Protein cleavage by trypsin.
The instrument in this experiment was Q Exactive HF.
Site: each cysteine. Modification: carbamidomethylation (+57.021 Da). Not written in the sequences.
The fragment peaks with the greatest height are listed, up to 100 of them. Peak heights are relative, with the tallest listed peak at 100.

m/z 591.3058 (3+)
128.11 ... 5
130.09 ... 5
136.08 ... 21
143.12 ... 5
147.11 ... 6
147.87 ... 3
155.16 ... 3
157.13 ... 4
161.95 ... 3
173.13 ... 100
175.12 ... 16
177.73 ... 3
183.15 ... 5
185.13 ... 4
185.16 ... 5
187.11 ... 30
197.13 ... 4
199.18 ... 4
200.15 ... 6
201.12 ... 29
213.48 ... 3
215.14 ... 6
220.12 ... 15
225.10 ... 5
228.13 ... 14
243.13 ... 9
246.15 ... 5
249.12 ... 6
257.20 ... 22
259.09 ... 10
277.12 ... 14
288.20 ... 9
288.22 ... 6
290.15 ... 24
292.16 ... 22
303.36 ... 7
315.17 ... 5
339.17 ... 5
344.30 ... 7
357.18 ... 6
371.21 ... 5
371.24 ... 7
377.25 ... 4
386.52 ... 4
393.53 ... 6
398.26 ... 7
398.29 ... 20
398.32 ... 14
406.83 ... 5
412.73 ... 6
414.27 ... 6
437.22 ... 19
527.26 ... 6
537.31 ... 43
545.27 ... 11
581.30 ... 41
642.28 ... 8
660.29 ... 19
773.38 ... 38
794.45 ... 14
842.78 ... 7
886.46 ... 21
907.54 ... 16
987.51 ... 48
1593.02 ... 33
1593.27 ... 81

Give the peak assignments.
147.11 y1+ +K; 371.21 y3+ +HS; 545.27 y5+ +SS; 660.29 y6+ +D; 773.38 y7+ +L; 987.51 y9+ +TL; 201.12 b2+ +SL; 886.46 b8+; 130.09 y1-NH3+; 527.26 y5-H2O+; 642.28 y6-H2O+; 173.13 a2+; 315.17 int(NVT); 339.17 int(ELN-H2O); 357.18 int(ELN)

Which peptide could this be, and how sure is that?
SLEELNVTLLDSSHSK - 0.99

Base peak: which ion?
The identity of the m/z 173.13 peak is a2+: the first 2 residues (SL), charge 1+, minus CO.